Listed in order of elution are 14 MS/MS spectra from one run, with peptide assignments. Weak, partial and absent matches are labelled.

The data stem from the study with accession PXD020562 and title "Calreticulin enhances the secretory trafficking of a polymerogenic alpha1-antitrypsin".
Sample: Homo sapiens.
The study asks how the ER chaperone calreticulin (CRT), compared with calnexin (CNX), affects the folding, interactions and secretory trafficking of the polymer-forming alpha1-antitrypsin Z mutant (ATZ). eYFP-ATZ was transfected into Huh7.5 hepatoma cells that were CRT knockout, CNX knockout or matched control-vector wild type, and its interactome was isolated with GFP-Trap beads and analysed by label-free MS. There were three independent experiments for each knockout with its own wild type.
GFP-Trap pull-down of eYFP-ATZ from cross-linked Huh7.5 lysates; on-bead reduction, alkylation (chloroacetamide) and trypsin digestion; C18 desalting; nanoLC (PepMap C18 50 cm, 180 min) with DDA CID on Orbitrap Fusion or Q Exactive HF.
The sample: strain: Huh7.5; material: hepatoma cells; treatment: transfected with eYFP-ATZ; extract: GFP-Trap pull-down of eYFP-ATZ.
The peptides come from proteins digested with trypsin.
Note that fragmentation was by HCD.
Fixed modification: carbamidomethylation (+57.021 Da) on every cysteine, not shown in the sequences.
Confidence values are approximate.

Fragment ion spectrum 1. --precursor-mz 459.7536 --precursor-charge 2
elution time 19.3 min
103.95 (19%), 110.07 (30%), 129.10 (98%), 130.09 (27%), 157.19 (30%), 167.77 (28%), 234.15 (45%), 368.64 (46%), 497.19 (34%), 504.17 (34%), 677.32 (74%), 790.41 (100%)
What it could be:
- KINQNSSK | 0.90
Chemical formula: C37H67N13O14 | Theoretical neutral mass: 917.4930 Da | Taxon: Homo sapiens | Precursor neutral mass: 917.493 Da
Fragment matches: y7 790.41, y1-H2O 129.10, y6 677.32, y2 234.15, y1-NH3 130.09

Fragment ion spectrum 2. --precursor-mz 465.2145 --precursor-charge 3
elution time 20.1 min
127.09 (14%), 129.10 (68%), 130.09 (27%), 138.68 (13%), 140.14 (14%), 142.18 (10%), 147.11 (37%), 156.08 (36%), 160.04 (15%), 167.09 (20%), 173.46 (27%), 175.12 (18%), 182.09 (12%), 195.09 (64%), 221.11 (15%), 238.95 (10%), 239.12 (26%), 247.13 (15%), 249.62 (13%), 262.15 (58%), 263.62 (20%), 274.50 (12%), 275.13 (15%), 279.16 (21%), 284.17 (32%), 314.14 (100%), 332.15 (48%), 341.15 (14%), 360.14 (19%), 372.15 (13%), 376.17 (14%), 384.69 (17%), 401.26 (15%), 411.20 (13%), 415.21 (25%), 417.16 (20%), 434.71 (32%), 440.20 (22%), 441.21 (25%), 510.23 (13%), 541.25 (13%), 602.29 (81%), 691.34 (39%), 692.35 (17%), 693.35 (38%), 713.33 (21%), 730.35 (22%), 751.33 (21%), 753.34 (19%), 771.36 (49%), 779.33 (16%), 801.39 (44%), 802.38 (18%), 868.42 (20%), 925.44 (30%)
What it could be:
- HGHHGPGAQCAHK | 0.99
Chemical formula: C57H84N24O16S | Theoretical neutral mass: 1392.6218 Da | Taxon: Homo sapiens | Precursor neutral mass: 1392.622 Da
Fragment matches: b3-H2O 314.14, y1-H2O 129.10, b2 195.09, y7 771.36, b3 332.15, y1 147.11, y8²⁺ 434.71, y2 284.17, y9 925.44, y1-NH3 130.09, b9²⁺ 440.20, b8 751.33, a2 167.09, y8 868.42, b5²⁺ 263.62, b8²⁺ 376.17

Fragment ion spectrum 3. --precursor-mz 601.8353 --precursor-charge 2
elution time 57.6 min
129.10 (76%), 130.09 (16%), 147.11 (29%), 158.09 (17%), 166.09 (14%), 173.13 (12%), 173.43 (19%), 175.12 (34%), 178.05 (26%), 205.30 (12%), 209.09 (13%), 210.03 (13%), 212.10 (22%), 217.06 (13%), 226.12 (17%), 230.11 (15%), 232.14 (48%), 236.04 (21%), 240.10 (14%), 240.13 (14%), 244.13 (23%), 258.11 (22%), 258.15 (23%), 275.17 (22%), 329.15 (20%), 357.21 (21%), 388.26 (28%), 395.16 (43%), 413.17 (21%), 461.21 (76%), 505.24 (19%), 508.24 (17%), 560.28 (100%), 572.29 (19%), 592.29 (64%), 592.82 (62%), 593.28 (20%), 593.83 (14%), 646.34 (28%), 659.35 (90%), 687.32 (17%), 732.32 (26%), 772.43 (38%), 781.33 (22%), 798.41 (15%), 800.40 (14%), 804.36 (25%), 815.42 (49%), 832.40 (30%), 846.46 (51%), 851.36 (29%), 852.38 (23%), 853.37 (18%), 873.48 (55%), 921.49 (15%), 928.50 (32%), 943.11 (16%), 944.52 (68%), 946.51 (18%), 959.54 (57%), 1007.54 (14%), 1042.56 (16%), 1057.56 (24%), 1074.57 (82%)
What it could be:
- KDLSLEEIQK | 0.99
Chemical formula: C52H91N13O19 | Theoretical neutral mass: 1201.6554 Da | Precursor neutral mass: 1201.656 Da
Fragment matches: y9 1074.57, y1-H2O 129.10, y8 959.54, y7 846.46, b7 815.42, b8 928.50, y1 147.11, y3 388.26, y5 646.34, b2 244.13, y2-NH3 258.15, y2 275.17, b3 357.21, b2-H2O 226.12, y1-NH3 130.09
Probable co-eluting peptide: QEATLVVGGDGR/2 at m/z 601.31, with y1 175.12, y2 232.14, b2 258.11, b3 329.15, y5 461.21, y6 560.28, y7 659.35, y8 772.43, y9 873.48, y10 944.52

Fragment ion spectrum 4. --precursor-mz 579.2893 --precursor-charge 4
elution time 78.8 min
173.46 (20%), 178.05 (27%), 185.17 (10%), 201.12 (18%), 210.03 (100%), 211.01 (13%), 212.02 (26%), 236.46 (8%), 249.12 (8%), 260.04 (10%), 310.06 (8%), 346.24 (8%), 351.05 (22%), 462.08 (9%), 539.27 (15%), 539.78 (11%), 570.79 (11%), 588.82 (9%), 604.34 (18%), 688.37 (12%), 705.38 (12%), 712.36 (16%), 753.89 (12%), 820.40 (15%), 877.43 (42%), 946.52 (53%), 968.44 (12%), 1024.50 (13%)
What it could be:
- KLYHSEAFTVNFGDTEEAKK | 0.90
Chemical formula: C104H156N26O34 | Theoretical neutral mass: 2313.1277 Da | Taxon: Homo sapiens | Precursor neutral mass: 2313.128 Da
Fragment matches: y8 877.43, y5 604.34, b9²⁺ 539.27, y7 820.40, y9 1024.50, y6 705.38, y3 346.24

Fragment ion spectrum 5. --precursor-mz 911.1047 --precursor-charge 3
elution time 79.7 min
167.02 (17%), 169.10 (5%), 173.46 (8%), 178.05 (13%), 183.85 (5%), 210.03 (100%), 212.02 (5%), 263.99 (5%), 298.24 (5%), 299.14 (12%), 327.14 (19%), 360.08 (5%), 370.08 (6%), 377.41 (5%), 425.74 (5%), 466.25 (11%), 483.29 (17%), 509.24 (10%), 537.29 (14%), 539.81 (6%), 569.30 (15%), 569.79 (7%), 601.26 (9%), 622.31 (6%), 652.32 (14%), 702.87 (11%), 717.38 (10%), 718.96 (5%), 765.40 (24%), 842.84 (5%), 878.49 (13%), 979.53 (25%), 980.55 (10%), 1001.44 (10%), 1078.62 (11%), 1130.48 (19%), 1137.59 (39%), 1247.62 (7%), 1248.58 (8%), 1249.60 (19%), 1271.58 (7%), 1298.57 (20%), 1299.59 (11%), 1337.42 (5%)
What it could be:
- DRAEEPMATEPAPAGAPGDLGSQPPAAK | 0.60
- something else | 0.40
Precursor neutral mass: 2730.292 Da
Fragment matches: y12 1137.59, b12 1298.57, b10 1130.48, y5 483.29, y12²⁺ 569.30, y16²⁺ 717.38, b9 1001.44, b5 601.26, b26-H2O²⁺ 1248.58, y14-H2O 1247.62, y9-H2O²⁺ 425.74

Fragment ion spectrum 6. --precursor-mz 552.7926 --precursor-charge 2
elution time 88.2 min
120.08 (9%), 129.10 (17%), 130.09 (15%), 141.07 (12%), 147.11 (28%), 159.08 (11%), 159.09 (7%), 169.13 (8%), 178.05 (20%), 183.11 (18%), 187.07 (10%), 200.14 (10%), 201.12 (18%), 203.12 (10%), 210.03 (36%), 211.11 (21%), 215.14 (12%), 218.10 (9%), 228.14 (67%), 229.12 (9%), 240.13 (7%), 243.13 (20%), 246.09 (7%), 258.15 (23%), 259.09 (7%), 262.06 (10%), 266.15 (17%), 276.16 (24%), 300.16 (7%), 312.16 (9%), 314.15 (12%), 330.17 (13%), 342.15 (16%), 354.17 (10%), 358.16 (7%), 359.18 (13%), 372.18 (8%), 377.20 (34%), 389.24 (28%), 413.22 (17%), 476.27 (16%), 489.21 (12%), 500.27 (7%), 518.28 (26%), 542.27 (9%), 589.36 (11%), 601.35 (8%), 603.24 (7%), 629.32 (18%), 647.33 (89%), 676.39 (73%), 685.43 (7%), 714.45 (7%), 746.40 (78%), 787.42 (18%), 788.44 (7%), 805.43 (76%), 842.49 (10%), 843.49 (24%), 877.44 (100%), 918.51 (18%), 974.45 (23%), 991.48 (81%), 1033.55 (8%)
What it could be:
- ADIESLVTEK | 0.99
Chemical formula: C47H81N11O19 | Theoretical neutral mass: 1103.5710 Da | Taxon: Homo sapiens | Precursor neutral mass: 1103.571 Da
Fragment matches: y7 805.43, y6 676.39, y3 377.20, y1 147.11, y2 276.16, y2-H2O 258.15, y7-H2O 787.42, y8 918.51, b6 629.32, y1-H2O 129.10, y4 476.27, y1-NH3 130.09, int IES 330.17, a2 159.08, y5 589.36, b2 187.07, int IES-H2O 312.16, y9 1033.55, int DIE 358.16, b3 300.16

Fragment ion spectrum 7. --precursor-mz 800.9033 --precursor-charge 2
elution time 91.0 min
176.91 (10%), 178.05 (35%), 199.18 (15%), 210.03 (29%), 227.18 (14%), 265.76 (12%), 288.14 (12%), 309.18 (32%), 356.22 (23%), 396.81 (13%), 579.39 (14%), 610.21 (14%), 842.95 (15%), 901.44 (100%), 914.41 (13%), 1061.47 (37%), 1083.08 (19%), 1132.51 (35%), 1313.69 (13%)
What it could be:
- LLELACPGATEAEAR | 0.90
Chemical formula: C67H113N19O24S | Theoretical neutral mass: 1599.7927 Da | Taxon: Homo sapiens | Precursor neutral mass: 1599.792 Da
Fragment matches: y9 901.44, y10 1061.47, y11 1132.51, b3 356.22, a2 199.18, b2 227.18

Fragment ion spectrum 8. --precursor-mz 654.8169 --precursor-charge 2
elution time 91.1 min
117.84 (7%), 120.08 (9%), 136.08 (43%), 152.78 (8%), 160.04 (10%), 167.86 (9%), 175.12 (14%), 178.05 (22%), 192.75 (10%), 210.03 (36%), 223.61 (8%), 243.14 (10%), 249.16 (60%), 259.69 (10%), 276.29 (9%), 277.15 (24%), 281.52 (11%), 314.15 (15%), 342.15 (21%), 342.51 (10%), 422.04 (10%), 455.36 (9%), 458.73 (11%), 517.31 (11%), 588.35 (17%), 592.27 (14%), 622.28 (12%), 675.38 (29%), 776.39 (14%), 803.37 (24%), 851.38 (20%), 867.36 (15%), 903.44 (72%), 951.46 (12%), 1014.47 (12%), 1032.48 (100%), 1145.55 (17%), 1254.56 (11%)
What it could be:
- YIMSDLGPQER | 0.90
Chemical formula: C56H89N15O19S | Theoretical neutral mass: 1307.6180 Da | Taxon: Homo sapiens | Precursor neutral mass: 1307.619 Da
Fragment matches: y9 1032.48, a2 249.16, immonium Y 136.08, b2 277.15, y10 1145.55, y1 175.12, y9-H2O 1014.47

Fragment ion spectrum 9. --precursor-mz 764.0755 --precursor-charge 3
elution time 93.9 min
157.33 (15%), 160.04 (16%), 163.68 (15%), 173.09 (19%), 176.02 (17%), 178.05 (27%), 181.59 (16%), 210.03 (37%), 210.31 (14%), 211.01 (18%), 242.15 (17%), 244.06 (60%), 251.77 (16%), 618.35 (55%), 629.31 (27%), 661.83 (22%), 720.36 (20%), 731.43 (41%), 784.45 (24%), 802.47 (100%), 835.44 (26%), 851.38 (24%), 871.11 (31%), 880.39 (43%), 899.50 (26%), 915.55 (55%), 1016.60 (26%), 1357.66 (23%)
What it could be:
- TAIKEQLDSSNSTIAILQTEK | 0.90
Chemical formula: C97H168N26O37 | Theoretical neutral mass: 2289.2064 Da | Taxon: Homo sapiens | Precursor neutral mass: 2289.205 Da
Fragment matches: y7 802.47, y5 618.35, y8 915.55, y6 731.43, b12-NH3²⁺ 629.31, y9 1016.60, b8 899.50, b7 784.45, b13-H2O 1357.66, b2 173.09

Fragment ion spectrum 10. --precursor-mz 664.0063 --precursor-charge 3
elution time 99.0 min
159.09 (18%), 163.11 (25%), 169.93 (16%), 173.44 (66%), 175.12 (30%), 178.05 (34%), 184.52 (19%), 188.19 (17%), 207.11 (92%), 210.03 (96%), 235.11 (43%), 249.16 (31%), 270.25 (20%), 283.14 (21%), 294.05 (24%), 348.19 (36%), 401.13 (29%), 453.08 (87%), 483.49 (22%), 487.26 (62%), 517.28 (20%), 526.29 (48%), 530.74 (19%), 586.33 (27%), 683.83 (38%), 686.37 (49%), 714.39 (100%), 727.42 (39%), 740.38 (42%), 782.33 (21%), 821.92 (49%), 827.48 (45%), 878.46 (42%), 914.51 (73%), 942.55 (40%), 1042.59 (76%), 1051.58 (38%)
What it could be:
- AYLYIDEAHSIGAVGPTGR | 0.99
Chemical formula: C89H136N24O28 | Theoretical neutral mass: 1988.9956 Da | Taxon: Homo sapiens | Precursor neutral mass: 1988.997 Da
Fragment matches: y8 714.39, a2 207.11, y10 914.51, y5 487.26, y16²⁺ 821.92, y11²⁺ 526.29, y9 827.48, b2 235.11, y17²⁺ 878.46, y15²⁺ 740.38, y11 1051.58, y14²⁺ 683.83, b3 348.19, y1 175.12, y6 586.33, y11-H2O²⁺ 517.28

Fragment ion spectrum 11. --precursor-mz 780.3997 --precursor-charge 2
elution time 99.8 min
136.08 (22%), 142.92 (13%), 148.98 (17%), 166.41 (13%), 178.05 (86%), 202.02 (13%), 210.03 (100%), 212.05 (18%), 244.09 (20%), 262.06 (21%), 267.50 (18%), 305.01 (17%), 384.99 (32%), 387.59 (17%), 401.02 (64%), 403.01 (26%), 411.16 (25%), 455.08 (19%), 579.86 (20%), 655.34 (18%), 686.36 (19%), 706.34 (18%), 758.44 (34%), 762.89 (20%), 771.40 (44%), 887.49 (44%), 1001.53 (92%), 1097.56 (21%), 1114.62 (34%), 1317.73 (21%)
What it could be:
- QDTTLNELQEQLK | 0.90
Chemical formula: C65H110N18O26 | Theoretical neutral mass: 1558.7839 Da | Taxon: Homo sapiens | Precursor neutral mass: 1558.785 Da
Fragment matches: y8 1001.53, y7 887.49, precursor-H2O²⁺ 771.40, y9 1114.62, y6 758.44, y9-NH3 1097.56, b2 244.09

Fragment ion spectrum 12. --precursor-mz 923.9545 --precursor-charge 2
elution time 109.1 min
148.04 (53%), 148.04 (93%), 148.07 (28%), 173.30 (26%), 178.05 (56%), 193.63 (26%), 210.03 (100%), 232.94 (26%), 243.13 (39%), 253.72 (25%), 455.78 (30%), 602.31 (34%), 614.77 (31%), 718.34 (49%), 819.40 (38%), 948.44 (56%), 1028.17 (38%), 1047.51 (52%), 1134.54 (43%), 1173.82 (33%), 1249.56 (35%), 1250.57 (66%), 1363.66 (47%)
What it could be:
- ELLELDSVETGGQDSVR | 0.90
Chemical formula: C76H127N21O32 | Theoretical neutral mass: 1845.8956 Da | Taxon: Homo sapiens | Precursor neutral mass: 1845.894 Da
Fragment matches: y9 948.44, y10 1047.51, y7 718.34, y11 1134.54, b2 243.13, y8 819.40, y12 1249.56

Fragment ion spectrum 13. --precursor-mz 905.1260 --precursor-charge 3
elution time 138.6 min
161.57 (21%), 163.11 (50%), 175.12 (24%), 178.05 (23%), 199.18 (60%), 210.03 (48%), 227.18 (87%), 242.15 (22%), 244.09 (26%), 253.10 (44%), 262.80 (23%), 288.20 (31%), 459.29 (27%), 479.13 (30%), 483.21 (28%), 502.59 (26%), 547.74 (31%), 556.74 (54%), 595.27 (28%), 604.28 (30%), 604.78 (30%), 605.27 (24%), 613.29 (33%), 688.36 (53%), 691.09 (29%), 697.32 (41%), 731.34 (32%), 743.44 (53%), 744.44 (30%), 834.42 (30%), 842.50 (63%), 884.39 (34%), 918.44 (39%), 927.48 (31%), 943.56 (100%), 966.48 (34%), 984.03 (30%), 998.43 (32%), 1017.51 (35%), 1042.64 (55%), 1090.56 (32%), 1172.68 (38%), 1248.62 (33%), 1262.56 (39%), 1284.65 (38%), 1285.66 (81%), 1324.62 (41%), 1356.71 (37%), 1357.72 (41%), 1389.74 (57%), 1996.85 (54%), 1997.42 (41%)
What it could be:
- QFDQDHNINLVSMEVTVNAVAGALK | 0.90
Chemical formula: C117H189N33O39S | Theoretical neutral mass: 2712.3541 Da | Taxon: Homo sapiens | Precursor neutral mass: 2712.356 Da
Fragment matches: y10 943.56, y13-NH3 1285.66, y9 842.50, y14 1389.74, y11 1042.64, b9²⁺ 556.74, y8 743.44, b12-H2O²⁺ 697.32, b11 1324.62, y24-NH3²⁺ 1284.65, b10²⁺ 613.29, b8 998.43, b9-H2O²⁺ 547.74, b10-NH3²⁺ 604.78, b10-H2O²⁺ 604.28, y5 459.29, int AVA 242.15

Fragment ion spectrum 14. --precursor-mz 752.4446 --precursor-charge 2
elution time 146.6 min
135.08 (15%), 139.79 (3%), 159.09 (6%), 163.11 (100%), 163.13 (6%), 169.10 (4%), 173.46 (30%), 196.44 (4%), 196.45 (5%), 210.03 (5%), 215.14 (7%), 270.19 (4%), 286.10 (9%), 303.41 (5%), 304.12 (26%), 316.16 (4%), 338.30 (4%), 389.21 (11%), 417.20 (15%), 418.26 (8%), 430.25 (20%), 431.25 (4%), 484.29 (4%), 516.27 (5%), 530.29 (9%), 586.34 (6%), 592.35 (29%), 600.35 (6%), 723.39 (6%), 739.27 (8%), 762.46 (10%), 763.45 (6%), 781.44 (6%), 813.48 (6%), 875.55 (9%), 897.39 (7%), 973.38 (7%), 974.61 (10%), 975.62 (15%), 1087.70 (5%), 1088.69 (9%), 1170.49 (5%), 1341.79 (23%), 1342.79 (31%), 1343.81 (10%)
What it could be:
- VTSEVLTCIKLIK | 0.90
Chemical formula: C67H122N16O20S | Theoretical neutral mass: 1502.8742 Da | Taxon: Homo sapiens | Precursor neutral mass: 1502.875 Da
Fragment matches: b4 417.20, y7 875.55, y10-NH3²⁺ 600.35, y9 1087.70, b5 516.27